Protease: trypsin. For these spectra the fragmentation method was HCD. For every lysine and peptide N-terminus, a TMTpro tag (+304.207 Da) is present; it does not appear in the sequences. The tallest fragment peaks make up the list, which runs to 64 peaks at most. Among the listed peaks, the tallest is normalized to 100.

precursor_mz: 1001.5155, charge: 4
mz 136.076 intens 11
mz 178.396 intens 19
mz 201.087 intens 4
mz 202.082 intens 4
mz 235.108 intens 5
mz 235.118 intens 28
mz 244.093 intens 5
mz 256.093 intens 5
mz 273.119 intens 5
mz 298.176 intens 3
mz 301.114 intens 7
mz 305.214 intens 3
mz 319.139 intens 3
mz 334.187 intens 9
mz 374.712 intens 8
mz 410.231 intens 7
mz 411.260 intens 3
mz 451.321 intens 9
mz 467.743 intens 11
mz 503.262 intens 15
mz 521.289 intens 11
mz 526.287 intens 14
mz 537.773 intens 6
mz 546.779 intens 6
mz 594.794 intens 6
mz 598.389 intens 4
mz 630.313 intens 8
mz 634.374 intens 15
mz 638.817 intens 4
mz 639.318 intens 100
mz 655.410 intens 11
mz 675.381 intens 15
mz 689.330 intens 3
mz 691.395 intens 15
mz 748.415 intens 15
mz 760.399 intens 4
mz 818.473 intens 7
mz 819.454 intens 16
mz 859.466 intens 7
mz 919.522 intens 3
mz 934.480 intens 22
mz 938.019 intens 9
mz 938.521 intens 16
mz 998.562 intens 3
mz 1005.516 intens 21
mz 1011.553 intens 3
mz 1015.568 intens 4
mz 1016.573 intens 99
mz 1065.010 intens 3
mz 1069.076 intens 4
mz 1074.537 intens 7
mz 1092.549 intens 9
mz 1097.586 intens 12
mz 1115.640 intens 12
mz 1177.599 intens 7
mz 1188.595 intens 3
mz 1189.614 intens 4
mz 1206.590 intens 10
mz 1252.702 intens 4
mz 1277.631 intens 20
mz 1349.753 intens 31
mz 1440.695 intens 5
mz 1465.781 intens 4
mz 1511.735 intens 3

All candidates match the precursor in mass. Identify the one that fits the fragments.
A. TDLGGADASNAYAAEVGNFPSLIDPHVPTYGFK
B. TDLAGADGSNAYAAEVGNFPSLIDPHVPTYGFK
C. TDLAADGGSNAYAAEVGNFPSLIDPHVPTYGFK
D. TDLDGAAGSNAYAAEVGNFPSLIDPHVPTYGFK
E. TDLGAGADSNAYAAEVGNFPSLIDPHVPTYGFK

A fits best. Count of matched b and y ions: 24 for A, 20 for B, 20 for C, 20 for D and 22 for E.

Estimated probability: 99%
Peak assignments: 136.076 immonium Y, 201.087 internal AE, 202.082 internal SN, 235.108 internal AY, 235.118 internal PH, 244.093 internal GAD, 273.119 internal ASN, 298.176 internal PSL, 301.114 internal GGAD, 305.214 intact tag, 319.139 internal GNF, 334.187 internal PHV, 411.260 internal PSLI, 451.321 y1, 521.289 b2, 526.287 internal PSLID, 598.389 y2, 634.374 b3, 655.410 y3, 675.381 y9 2+, 691.395 b4, 748.415 b5, 818.473 y4, 819.454 b6, 919.522 y5, 934.480 b7, 938.019 y14 2+, 938.521 y14 2+ M+1, 998.562 y6-H2O, 1005.516 b8, 1011.553 y15 2+, 1016.573 y6, 1074.537 b9-H2O, 1092.549 b9, 1115.640 y7, 1206.590 b10, 1252.702 y8, 1277.631 b11, 1349.753 y9, 1440.695 b12, 1511.735 b13